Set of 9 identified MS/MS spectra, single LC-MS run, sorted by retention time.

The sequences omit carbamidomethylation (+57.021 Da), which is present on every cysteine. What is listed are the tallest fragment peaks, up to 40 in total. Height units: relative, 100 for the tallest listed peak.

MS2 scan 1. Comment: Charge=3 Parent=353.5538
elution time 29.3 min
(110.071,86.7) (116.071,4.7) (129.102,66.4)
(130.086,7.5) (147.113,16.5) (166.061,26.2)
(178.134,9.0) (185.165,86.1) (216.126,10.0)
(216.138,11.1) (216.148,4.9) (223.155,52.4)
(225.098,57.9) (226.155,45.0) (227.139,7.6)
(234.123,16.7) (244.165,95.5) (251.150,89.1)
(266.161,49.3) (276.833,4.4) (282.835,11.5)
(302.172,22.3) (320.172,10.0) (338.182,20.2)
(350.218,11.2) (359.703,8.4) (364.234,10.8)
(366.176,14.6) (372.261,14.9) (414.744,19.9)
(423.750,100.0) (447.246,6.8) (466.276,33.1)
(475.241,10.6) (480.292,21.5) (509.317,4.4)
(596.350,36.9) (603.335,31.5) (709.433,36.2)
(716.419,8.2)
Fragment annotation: 147.113 y1 | 244.165 y2 | 372.261 y3 | 509.317 y4 | 596.350 y5 | 709.433 y6 | 423.750 y7^2 | 282.835 y7^3 | 480.292 y8^2 | 350.218 b3 | 129.102 y1-18 | 130.086 y1-17 | 226.155 y2-18 | 227.139 y2-17 | 414.744 y7-18^2 | 185.165 a2 | 223.155 internal IH-28 | 225.098 internal SH | 251.150 internal IH | 266.161 internal HK | 320.172 internal HLS-18 | 338.182 internal HLS | 364.234 internal IHL | 466.276 internal LSHK | 475.241 internal HLSH | 110.071 H immonium
Top candidate: VIHLSHKPK (firm, 99%)
Precursor mass error: -0.1 ppm

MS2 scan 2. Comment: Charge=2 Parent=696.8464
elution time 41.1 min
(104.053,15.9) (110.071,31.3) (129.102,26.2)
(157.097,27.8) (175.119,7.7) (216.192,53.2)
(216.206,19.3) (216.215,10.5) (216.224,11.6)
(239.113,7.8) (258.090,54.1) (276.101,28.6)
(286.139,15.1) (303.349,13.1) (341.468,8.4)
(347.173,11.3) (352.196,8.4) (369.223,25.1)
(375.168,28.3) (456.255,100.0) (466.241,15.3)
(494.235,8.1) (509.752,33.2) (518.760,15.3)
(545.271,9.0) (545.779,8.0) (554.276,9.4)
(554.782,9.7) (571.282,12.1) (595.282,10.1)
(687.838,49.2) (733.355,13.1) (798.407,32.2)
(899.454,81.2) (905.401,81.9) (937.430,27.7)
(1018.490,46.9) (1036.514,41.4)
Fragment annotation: 175.119 y1 | 369.223 y3 | 456.255 y4 | 571.282 y5 | 798.407 y7 | 899.454 y8 | 1036.514 y9 | 518.760 y9^2 | 554.276 y10^2 | 157.097 b2 | 286.139 b3 | 494.235 b5 | 595.282 b6 | 937.430 b9 | 352.196 y3-17 | 509.752 y9-18^2 | 545.271 y10-18^2 | 129.102 a2 | 466.241 a5 | 687.838 precursor-18^2 | 239.113 internal HT | 110.071 H immonium | 554.782 y10^2+i
Top candidate: GVEAHTQVDSPPR (firm, 99%)
Precursor mass error: -0.8 ppm

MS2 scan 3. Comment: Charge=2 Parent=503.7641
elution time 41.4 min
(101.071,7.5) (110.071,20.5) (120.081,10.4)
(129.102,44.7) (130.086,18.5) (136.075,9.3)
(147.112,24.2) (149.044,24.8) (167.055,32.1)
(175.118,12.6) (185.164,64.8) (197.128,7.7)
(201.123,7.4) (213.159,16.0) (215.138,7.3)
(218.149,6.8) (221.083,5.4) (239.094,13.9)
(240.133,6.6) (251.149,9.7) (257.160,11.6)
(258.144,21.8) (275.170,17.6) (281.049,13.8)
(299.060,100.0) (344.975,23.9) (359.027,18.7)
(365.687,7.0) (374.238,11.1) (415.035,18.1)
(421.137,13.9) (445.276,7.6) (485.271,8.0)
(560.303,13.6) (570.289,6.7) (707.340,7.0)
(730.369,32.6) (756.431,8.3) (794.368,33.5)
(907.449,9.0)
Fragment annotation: 147.112 y1 | 275.170 y2 | 374.238 y3 | 445.276 y4 | 560.303 y5 | 707.340 y6 | 794.368 y7 | 907.449 y8 | 213.159 b2 | 129.102 y1-18 | 130.086 y1-17 | 257.160 y2-18 | 258.144 y2-17 | 730.369 y7-64 | 185.164 a2 | 421.137 internal SM[Oxidation]DA | 101.071 Q immonium
Top candidate: VLSM[Oxidation]DAVQK (firm, 99%)
Precursor mass error: -2.8 ppm

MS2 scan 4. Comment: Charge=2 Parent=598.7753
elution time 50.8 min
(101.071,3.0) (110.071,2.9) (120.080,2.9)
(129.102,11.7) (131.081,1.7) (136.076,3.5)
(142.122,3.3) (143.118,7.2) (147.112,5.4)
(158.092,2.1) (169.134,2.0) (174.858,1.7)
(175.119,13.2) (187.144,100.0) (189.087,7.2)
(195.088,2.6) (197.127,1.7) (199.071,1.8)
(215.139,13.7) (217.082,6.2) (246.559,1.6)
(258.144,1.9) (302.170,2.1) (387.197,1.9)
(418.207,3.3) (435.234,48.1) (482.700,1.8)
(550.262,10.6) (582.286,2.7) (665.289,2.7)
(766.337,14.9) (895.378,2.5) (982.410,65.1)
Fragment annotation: 175.119 y1 | 435.234 y3 | 550.262 y4 | 665.289 y5 | 766.337 y6 | 895.378 y7 | 982.410 y8 | 215.139 b2 | 302.170 b3 | 158.092 y1-17 | 418.207 y3-17 | 482.700 y8-18^2 | 197.127 b2-18 | 187.144 a2 | 189.087 internal SE-28 | 199.071 internal SE-18 | 217.082 internal SE | 136.076 Y immonium
Top candidate: TISETDDPYR (firm, 99%)
Precursor mass error: +0.3 ppm

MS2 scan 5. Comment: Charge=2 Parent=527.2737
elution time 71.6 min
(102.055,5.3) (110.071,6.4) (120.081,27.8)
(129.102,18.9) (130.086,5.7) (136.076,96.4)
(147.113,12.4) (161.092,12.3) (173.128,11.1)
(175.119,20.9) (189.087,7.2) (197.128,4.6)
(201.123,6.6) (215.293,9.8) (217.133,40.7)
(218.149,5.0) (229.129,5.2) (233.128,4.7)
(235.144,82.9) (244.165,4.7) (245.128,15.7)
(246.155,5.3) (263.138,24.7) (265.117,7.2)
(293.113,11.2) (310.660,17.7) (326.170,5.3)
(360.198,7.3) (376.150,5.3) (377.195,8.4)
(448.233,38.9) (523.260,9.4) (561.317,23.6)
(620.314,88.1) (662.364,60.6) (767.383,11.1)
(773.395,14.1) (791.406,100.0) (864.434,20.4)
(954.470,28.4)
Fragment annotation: 175.119 y1 | 246.155 y2 | 377.195 y3 | 448.233 y4 | 561.317 y5 | 662.364 y6 | 791.406 y7 | 954.470 y8 | 263.138 b2 | 229.129 y2-17 | 773.395 y7-18 | 245.128 b2-18 | 235.144 a2 | 265.117 internal YE-28 | 293.113 internal YE | 102.055 E immonium | 136.076 Y immonium
Top candidate: VYETIAMAR (firm, 99%)
Precursor mass error: +0.4 ppm

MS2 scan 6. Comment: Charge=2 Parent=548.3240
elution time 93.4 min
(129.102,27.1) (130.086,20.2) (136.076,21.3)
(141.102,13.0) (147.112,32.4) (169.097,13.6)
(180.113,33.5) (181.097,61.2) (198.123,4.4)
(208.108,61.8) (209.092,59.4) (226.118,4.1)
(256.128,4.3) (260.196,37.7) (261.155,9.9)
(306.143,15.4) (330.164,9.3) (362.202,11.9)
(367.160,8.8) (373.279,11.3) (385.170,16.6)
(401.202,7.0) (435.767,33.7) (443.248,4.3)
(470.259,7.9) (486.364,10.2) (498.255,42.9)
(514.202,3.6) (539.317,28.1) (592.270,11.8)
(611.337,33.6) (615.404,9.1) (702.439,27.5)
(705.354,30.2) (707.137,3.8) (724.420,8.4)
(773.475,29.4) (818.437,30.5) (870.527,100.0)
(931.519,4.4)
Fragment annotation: 147.112 y1 | 260.196 y2 | 373.279 y3 | 486.364 y4 | 615.404 y5 | 702.439 y6 | 773.475 y7 | 870.527 y8 | 435.767 y8^2 | 226.118 b2 | 129.102 y1-18 | 130.086 y1-17 | 208.108 b2-18 | 209.092 b2-17 | 306.143 b3-17 | 592.270 b6-18 | 705.354 b7-18 | 818.437 b8-18 | 931.519 b9-18 | 198.123 a2 | 539.317 precursor-18^2 | 141.102 internal PA-28 | 169.097 internal PA | 256.128 internal PAS | 330.164 internal SEL | 385.170 internal PASE | 401.202 internal ASEL | 443.248 internal SELI | 498.255 internal PASEL | 611.337 internal PASELI
Top candidate: QPPASELILK (firm, 99%)
Precursor mass error: -0.1 ppm

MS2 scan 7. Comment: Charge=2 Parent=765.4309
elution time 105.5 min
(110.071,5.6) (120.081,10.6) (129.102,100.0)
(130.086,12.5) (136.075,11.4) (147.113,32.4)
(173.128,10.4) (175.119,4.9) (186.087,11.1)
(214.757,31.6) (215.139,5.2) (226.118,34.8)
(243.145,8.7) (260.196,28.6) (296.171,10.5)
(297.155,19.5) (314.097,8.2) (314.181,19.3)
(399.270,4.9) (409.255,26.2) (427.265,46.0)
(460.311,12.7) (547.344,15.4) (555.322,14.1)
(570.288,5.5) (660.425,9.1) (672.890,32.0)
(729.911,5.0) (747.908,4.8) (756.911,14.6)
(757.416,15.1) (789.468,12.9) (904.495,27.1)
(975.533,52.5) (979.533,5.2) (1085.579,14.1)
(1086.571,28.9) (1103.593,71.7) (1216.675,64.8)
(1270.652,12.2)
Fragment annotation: 147.113 y1 | 260.196 y2 | 460.311 y4 | 547.344 y5 | 660.425 y6 | 789.468 y7 | 904.495 y8 | 975.533 y9 | 1103.593 y10 | 1216.675 y11 | 672.890 y12^2 | 729.911 y13^2 | 186.087 b2 | 314.181 b3 | 427.265 b4 | 555.322 b5 | 1270.652 b12 | 129.102 y1-18 | 130.086 y1-17 | 1085.579 y10-18 | 1086.571 y10-17 | 296.171 b3-18 | 297.155 b3-17 | 409.255 b4-18 | 570.288 b11-18^2 | 399.270 a4 | 756.911 precursor-17^2 | 243.145 internal NK | 757.416 precursor-17^2+i
Top candidate: ANKLQADEISSIIK (firm, 99%)
Precursor mass error: +0.8 ppm

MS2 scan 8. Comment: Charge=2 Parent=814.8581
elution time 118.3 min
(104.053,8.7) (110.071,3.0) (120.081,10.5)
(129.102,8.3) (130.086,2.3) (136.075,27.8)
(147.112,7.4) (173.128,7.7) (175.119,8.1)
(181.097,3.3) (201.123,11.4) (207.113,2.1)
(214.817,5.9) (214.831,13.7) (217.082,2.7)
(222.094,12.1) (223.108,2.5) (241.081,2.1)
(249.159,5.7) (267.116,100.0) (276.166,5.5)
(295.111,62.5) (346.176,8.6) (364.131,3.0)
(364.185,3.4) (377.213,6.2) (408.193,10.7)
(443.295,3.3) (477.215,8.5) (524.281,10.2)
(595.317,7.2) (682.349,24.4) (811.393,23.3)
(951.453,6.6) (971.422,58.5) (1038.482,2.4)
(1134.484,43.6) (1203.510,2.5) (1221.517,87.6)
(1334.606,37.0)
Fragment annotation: 175.119 y1 | 276.166 y2 | 377.213 y3 | 524.281 y4 | 595.317 y5 | 682.349 y6 | 811.393 y7 | 971.422 y8 | 1134.484 y9 | 1221.517 y10 | 1334.606 y11 | 295.111 b2 | 408.193 b3 | 1203.510 y10-18 | 477.215 b4-18 | 267.116 a2 | 173.128 internal LS-28 | 201.123 internal LS | 217.082 internal ES | 346.176 internal YLS-18 | 364.185 internal YLS | 104.053 M immonium | 120.081 F immonium | 136.075 Y immonium
Top candidate: MYLSYCESAFTTR (firm, 99%)
Precursor mass error: +0.4 ppm

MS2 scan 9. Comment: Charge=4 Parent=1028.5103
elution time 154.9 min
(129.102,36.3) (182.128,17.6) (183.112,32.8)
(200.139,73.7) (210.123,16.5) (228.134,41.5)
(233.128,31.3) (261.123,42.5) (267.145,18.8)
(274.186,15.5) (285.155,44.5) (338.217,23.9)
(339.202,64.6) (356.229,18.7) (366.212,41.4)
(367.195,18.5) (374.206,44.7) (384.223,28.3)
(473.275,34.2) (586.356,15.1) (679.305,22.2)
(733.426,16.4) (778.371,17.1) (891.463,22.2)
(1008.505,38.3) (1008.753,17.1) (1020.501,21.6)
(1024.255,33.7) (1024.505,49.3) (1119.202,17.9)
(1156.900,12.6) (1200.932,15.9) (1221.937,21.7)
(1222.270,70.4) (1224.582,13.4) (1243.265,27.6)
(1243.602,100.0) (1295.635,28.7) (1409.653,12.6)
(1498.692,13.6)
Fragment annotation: 274.186 y2 | 679.305 y5 | 778.371 y6 | 891.463 y7 | 1020.501 y8 | 1409.653 y11 | 1243.265 y30^3 | 228.134 b2 | 285.155 b3 | 384.223 b4 | 210.123 b2-18 | 267.145 b3-18 | 366.212 b4-18 | 367.195 b4-17 | 200.139 a2 | 356.229 a4 | 1024.255 precursor-17^4 | 374.206 internal PYI | 473.275 internal VPYI | 586.356 internal PYIVI | 733.426 internal PYIVIF | 1024.505 precursor-17^4+i | 1243.602 y30^3+i
Top candidate: QVGVPYIVIFLNKEDQLDEEDKEEM[Oxidation]LELVEM[Oxidation]EVR (good, 90%)
Precursor mass error: +1.4 ppm

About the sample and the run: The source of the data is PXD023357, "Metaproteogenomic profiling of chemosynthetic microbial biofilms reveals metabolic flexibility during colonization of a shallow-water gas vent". Recorded for this sample: organism: microbial mat metagenome (Epsilon- and Gammaproteobacteria); material: filamentous microbial biofilm; setting: shallow-water marine gas vent, about 3 m depth; extract: total protein, Laemmli buffer and urea, in-gel trypsin digest; method: label-free nanoLC-MS/MS, C18, Q Exactive HF, data-dependent acquisition. Digested with trypsin.